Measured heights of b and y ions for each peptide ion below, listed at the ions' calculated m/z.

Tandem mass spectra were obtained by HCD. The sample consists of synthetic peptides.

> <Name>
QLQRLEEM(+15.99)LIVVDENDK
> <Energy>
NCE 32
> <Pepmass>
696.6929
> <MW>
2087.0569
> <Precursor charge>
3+
- x=147.113 y=30 <y1>
- x=242.150 y=9 <b2>
- x=262.140 y=13 <y2>
- x=376.183 y=17 <y3>
- x=449.243 y=15 <b7++>
- x=505.225 y=28 <y4>
- x=522.761 y=49 <b8++>
- x=579.303 y=13 <b9++>
- x=596.300 y=2 <y10++>
- x=620.252 y=44 <y5>
- x=635.845 y=2 <b10++>
- x=639.394 y=5 <b5>
- x=719.321 y=59 <y6>
- x=768.436 y=9 <b6>
- x=818.389 y=100 <y7>
- x=897.479 y=14 <b7>
- x=923.964 y=5 <y15++>
- x=931.473 y=29 <y8>
- x=980.506 y=4 <y16++>
- x=1044.514 y=23 <b8>
- x=1157.598 y=12 <b9>
$$$$

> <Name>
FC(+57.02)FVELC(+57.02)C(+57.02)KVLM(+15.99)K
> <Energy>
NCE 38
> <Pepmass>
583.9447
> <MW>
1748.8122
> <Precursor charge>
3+
- x=147.113 y=26 <y1>
- x=294.148 y=34 <y2>
- x=308.106 y=100 <b2>
- x=397.717 y=2 <y6++>
- x=407.232 y=23 <y3>
- x=455.175 y=10 <b3>
- x=477.732 y=12 <y7++>
- x=506.301 y=14 <y4>
- x=534.274 y=18 <y8++>
- x=598.795 y=14 <y9++>
- x=634.396 y=11 <y5>
- x=648.330 y=12 <y10++>
- x=683.286 y=2 <b5>
- x=721.864 y=8 <y11++>
- x=794.426 y=18 <y6>
- x=954.457 y=29 <y7>
- x=1067.541 y=15 <y8>
- x=1196.584 y=18 <y9>
- x=1295.652 y=3 <y10>
$$$$

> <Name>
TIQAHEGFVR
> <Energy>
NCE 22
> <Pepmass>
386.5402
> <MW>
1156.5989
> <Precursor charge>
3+
- x=175.119 y=6 <y1>
- x=215.139 y=22 <b2>
- x=274.187 y=2 <y2>
- x=372.693 y=37 <y6++>
- x=408.212 y=27 <y7++>
- x=472.241 y=100 <y8++>
- x=478.277 y=18 <y4>
- x=528.783 y=37 <y9++>
- x=607.320 y=14 <y5>
- x=744.379 y=10 <y6>
- x=815.416 y=4 <y7>
$$$$

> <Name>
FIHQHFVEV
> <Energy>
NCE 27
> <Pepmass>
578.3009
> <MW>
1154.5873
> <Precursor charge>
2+
- x=118.086 y=14 <y1>
- x=247.129 y=15 <y2>
- x=261.160 y=8 <b2>
- x=332.172 y=9 <b5++>
- x=346.197 y=7 <y3>
- x=398.219 y=9 <b3>
- x=405.706 y=64 <b6++>
- x=448.225 y=25 <y7++>
- x=455.240 y=52 <b7++>
- x=519.761 y=100 <b8++>
- x=526.277 y=8 <b4>
- x=630.325 y=4 <y5>
- x=663.336 y=29 <b5>
- x=758.383 y=6 <y6>
- x=810.405 y=37 <b6>
- x=895.442 y=26 <y7>
- x=909.473 y=47 <b7>
- x=1038.516 y=13 <b8>
$$$$

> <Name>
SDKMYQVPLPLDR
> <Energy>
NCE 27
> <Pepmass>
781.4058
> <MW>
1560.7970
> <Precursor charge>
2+
- x=175.119 y=9 <y1>
- x=331.161 y=9 <b3>
- x=462.202 y=20 <b4>
- x=500.283 y=17 <y4>
- x=613.367 y=2 <y5>
- x=625.265 y=14 <b5>
- x=680.376 y=21 <y11++>
- x=710.420 y=100 <y6>
- x=737.890 y=2 <y12++>
- x=753.324 y=9 <b6>
- x=809.488 y=29 <y7>
- x=852.392 y=35 <b7>
- x=937.547 y=29 <y8>
- x=949.445 y=2 <b8>
- x=1062.529 y=8 <b9>
- x=1100.610 y=37 <y9>
- x=1231.650 y=19 <y10>
- x=1387.693 y=2 <b12>
$$$$

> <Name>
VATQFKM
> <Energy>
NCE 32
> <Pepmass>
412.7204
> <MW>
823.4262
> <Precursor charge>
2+
- x=150.058 y=36 <y1>
- x=171.113 y=77 <b2>
- x=278.153 y=100 <y2>
- x=327.668 y=5 <y5++>
- x=425.222 y=82 <y3>
- x=553.280 y=17 <y4>
- x=654.328 y=62 <y5>
- x=675.382 y=6 <b6>
- x=725.365 y=60 <y6>
$$$$

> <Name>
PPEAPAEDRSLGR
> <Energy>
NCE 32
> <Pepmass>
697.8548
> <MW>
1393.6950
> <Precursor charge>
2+
- x=175.119 y=13 <y1>
- x=195.113 y=12 <b2>
- x=232.140 y=5 <y2>
- x=324.155 y=20 <b3>
- x=395.193 y=13 <b4>
- x=432.257 y=12 <y4>
- x=500.762 y=14 <y9++>
- x=536.281 y=60 <y10++>
- x=588.358 y=30 <y5>
- x=600.802 y=31 <y11++>
- x=649.328 y=100 <y12++>
- x=692.325 y=7 <b7>
- x=703.385 y=10 <y6>
- x=807.352 y=31 <b8>
- x=1000.517 y=13 <y9>
- x=1071.554 y=7 <y10>
- x=1220.591 y=9 <b12>
$$$$

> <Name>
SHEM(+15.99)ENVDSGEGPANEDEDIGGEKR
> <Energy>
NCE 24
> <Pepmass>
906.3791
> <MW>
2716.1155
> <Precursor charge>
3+
- x=225.098 y=100 <b2>
- x=330.195 y=25 <y6++>
- x=354.141 y=25 <b3>
- x=452.230 y=25 <y8++>
- x=546.299 y=50 <y5>
- x=659.383 y=50 <y6>
- x=715.331 y=50 <y13++>
- x=743.842 y=100 <y14++>
- x=843.330 y=50 <b7>
- x=880.390 y=75 <y17++>
- x=937.904 y=50 <y18++>
- x=958.357 y=50 <b8>
- x=1182.498 y=25 <y22++>
- x=1231.453 y=50 <b11>
- x=1247.020 y=100 <y23++>
- x=1288.475 y=25 <b12>
$$$$

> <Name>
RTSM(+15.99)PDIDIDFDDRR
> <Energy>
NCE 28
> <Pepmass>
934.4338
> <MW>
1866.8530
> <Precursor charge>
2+
- x=175.119 y=100 <y1>
- x=331.220 y=82 <y2>
- x=446.247 y=47 <y3>
- x=640.299 y=18 <y10++>
- x=704.303 y=35 <b6>
- x=708.342 y=35 <y5>
- x=847.378 y=29 <b14++>
- x=856.383 y=53 <y14++>
- x=932.414 y=41 <b8>
- x=936.453 y=29 <y7>
- x=1160.525 y=35 <b10>
- x=1164.564 y=18 <y9>
- x=1422.621 y=29 <b12>
- x=1537.647 y=24 <b13>
- x=1693.749 y=12 <b14>
$$$$

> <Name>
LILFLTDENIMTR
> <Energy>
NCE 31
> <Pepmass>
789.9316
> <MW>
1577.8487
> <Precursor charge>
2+
- x=175.119 y=6 <y1>
- x=227.175 y=82 <b2>
- x=276.167 y=6 <y2>
- x=340.259 y=40 <b3>
- x=407.207 y=10 <y3>
- x=487.328 y=18 <b4>
- x=520.291 y=4 <y4>
- x=546.771 y=4 <y9++>
- x=600.412 y=1 <b5>
- x=620.306 y=1 <y10++>
- x=634.334 y=11 <y5>
- x=763.377 y=22 <y6>
- x=878.404 y=34 <y7>
- x=979.451 y=100 <y8>
- x=1092.535 y=69 <y9>
- x=1239.604 y=57 <y10>
- x=1352.688 y=35 <y11>
$$$$

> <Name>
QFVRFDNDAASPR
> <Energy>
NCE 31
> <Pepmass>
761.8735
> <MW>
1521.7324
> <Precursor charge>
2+
- x=175.119 y=11 <y1>
- x=272.172 y=15 <y2>
- x=276.134 y=10 <b2>
- x=359.204 y=5 <y3>
- x=375.203 y=5 <b3>
- x=430.241 y=4 <y4>
- x=501.278 y=100 <y5>
- x=531.304 y=5 <b4>
- x=574.776 y=4 <y10++>
- x=616.305 y=4 <y6>
- x=730.348 y=46 <y7>
- x=793.399 y=37 <b6>
- x=845.375 y=9 <y8>
- x=907.442 y=5 <b7>
- x=992.443 y=16 <y9>
- x=1022.469 y=67 <b8>
- x=1164.543 y=8 <b10>
- x=1251.575 y=14 <b11>
$$$$